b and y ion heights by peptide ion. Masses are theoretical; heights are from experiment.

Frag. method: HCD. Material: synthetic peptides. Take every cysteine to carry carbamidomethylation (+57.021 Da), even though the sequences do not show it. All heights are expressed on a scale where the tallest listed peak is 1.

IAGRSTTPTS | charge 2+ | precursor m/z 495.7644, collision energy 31
687.378;1.00 b7|304.150;0.42 y3|806.400;0.27 y8|877.437;0.27 y9|185.128;0.10 b2|885.479;0.10 b9|106.050;0.08 y1|207.098;0.07 y2
586.331;0.07 b6|392.719;0.06 b8(2+)|443.243;0.03 b9(2+)|344.193;0.02 b7(2+)|398.251;0.02 b4|405.198;0.02 y4

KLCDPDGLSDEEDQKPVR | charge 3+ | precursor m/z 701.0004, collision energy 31
371.240;1.00 y3|792.879;0.92 y14(2+)|517.244;0.51 b4|786.345;0.48 b7|1202.565;0.42 y10|627.394;0.38 y5|742.421;0.34 y6|871.463;0.32 y7
499.335;0.27 y4|601.786;0.27 y10(2+)|899.429;0.25 b8|686.839;0.24 y12(2+)|1000.506;0.24 y8|175.119;0.22 y1|930.407;0.22 y16(2+)|1115.533;0.22 y9
500.757;0.19 y8(2+)|1101.488;0.18 b10|729.324;0.15 b6|436.235;0.13 y7(2+)|850.392;0.13 y15(2+)|558.270;0.11 y9(2+)|242.186;0.10 b2|371.714;0.10 y6(2+)
986.949;0.10 y17(2+)|402.217;0.09 b3|314.200;0.08 y5(2+)|986.461;0.08 b9|1474.600;0.08 b13|1230.531;0.06 b11|1372.670;0.06 y12|450.218;0.05 b8(2+)
744.352;0.05 y13(2+)|1584.750;0.05 y14|274.187;0.04 y2|493.734;0.04 b9(2+)|1359.573;0.04 b12|1487.697;0.04 y13|1602.659;0.04 b14|250.171;0.03 y4(2+)
365.165;0.03 b6(2+)|393.676;0.03 b7(2+)|615.769;0.03 b11(2+)|1315.649;0.03 y11|614.297;0.01 b5

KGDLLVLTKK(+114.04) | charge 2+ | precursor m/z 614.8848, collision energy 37
261.156;1.00 y1|389.251;0.84 y2|490.298;0.78 y3|603.382;0.57 y4|301.151;0.46 b3|702.451;0.45 y5|414.235;0.33 b4|527.319;0.30 b5
626.387;0.30 b6|815.535;0.23 y6|739.471;0.16 b7|1100.667;0.14 y9|186.124;0.12 b2|1043.646;0.11 y8|928.619;0.10 y7|840.519;0.08 b8
968.614;0.06 b9

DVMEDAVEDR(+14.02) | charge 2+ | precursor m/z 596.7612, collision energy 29
718.337;1.00 y6|978.420;0.94 y8|847.379;0.93 y7|215.103;0.59 b2|603.310;0.42 y5|532.273;0.34 y4|433.204;0.30 y3|489.713;0.19 y8(2+)
346.143;0.14 b3|189.135;0.12 y1|304.162;0.12 y2|475.186;0.05 b4|661.250;0.04 b6|590.213;0.02 b5|760.318;0.01 b7

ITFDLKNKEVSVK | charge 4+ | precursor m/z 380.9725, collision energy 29
580.338;1.00 y10(2+)|522.824;0.39 y9(2+)|653.872;0.32 y11(2+)|466.282;0.30 y8(2+)|147.113;0.25 y1|469.933;0.25 y12(3+)|348.885;0.21 y9(3+)|436.250;0.20 y11(3+)
333.213;0.17 y3|432.282;0.17 y4|803.462;0.13 y7|215.139;0.12 b2|561.324;0.11 y5|402.235;0.10 y7(2+)|246.181;0.08 y2|689.419;0.05 y6
477.234;0.03 b4|931.557;0.03 y8|345.213;0.02 y6(2+)|387.228;0.01 y10(3+)

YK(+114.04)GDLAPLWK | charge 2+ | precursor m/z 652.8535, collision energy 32
899.499;1.00 y8|543.329;0.68 y4|333.192;0.33 y2|762.378;0.23 b6|147.113;0.18 y1|972.515;0.17 b8|571.322;0.15 y9(2+)|406.208;0.13 b2
614.366;0.12 y5|727.450;0.11 y6|842.477;0.06 y7|1141.636;0.05 y9|446.276;0.04 y3|463.230;0.04 b3|691.341;0.04 b5|1158.594;0.04 b9
578.257;0.03 b4|859.431;0.03 b7